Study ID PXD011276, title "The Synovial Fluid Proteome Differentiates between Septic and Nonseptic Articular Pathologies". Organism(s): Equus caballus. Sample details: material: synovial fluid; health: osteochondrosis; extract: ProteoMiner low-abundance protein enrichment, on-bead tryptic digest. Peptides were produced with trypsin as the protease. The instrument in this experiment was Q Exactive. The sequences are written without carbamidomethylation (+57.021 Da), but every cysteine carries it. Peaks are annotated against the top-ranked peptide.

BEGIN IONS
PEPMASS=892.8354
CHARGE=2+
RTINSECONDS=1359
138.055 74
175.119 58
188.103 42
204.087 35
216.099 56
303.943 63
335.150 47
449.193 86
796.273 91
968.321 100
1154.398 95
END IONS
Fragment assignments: 175.119 -> y1, 188.103 -> a2, 216.099 -> b2, 335.150 -> y2, 796.273 -> y6, 968.321 -> y8, 1154.398 -> y9
Sequence: NTDGDKWGDACDN(+0.98)CR 80% or other 20%
Measured neutral mass: 1783.656 Da